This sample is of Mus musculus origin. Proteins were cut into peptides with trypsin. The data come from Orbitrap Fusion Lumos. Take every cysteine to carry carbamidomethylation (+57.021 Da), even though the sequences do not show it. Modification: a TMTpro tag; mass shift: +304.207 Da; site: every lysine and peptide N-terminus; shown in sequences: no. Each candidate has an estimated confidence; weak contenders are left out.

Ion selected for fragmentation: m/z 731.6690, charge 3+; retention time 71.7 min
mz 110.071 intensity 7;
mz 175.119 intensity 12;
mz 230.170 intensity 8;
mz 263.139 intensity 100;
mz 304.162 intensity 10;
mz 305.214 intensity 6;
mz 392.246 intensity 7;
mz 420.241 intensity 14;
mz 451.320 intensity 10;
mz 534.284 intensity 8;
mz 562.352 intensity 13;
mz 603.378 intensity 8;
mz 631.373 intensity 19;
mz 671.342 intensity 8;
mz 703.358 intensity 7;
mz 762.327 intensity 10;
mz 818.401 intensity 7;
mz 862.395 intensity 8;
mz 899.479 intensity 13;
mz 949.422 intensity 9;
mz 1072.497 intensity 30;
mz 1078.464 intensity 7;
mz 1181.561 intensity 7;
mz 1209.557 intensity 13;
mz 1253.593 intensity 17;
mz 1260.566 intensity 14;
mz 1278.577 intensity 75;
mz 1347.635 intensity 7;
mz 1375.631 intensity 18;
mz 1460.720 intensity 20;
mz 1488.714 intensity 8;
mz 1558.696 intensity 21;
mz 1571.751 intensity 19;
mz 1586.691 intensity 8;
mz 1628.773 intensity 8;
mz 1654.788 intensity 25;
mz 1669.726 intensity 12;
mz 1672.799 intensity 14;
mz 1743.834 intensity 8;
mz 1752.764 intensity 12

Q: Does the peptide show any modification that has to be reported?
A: Affirmative: phosphorylation on S9.

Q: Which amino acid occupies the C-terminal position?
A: F = phenylalanine.

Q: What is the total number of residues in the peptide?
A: A total of 17 residues.

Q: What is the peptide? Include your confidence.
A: DNHSQADHS(+79.97)PLTTAAPF - secure

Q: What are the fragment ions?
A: y2 at 263.14, b9-98 at 1278.58, b7 at 1072.50, a11 at 1558.70, b10-98 at 1375.63, b1 at 420.24, b8 at 1209.56, b12-18 at 1669.73, b11-98 at 1488.71, b3 at 671.34, b11 at 1586.69, b2 at 534.28, immonium H at 110.07, a1 at 392.25, a8 at 1181.56, whole tag at 305.21

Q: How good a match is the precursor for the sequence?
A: The expected m/z is 731.6693, making the error -0.4 ppm.

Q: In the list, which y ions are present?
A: y2.

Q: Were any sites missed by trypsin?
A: Zero.